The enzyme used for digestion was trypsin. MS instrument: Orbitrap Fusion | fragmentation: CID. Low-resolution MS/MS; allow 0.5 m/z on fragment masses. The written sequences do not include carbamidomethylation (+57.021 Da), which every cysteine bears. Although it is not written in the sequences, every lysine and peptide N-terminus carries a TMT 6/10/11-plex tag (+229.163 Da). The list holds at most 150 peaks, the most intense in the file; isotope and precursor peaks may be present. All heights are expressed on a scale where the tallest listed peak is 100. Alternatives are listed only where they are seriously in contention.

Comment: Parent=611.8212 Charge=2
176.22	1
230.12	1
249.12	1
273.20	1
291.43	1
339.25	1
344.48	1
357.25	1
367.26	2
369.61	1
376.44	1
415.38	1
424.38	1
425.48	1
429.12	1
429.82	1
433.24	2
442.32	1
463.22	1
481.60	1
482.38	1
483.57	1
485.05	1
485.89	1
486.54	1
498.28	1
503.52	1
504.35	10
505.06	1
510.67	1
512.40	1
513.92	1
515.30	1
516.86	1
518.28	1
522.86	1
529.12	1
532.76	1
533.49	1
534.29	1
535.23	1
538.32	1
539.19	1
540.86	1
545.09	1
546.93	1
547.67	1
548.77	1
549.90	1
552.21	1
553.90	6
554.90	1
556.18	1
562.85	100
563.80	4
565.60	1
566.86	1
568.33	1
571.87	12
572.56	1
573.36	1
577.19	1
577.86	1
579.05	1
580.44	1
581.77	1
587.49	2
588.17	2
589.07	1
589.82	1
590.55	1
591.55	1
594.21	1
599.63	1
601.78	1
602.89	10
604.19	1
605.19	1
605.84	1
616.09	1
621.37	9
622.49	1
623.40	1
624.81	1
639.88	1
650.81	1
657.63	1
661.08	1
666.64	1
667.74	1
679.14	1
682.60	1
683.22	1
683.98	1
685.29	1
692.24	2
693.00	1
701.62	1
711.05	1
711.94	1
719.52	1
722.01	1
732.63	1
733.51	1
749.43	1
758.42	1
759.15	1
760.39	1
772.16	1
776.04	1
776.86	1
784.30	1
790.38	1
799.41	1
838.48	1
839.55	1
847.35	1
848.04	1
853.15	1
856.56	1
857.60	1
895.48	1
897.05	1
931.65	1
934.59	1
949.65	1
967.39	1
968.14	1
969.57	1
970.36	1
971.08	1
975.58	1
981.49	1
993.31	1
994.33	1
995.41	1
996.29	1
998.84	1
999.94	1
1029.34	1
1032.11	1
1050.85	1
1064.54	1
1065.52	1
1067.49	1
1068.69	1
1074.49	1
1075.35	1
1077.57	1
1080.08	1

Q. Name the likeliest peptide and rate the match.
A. HGNT[+79.9663]AGK
Confidence in the match: firm
Runners-up: n/a

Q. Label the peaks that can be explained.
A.
m/z 504.35: y3
m/z 562.85: prec-H3PO4++
m/z 602.89: prec-H2O++
m/z 621.37: b4-H3PO4
m/z 622.49: b4-H3PO4 M+1

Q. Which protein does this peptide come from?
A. Copine-4 (Cpne4, Q8BLR2), residues 134 to 140.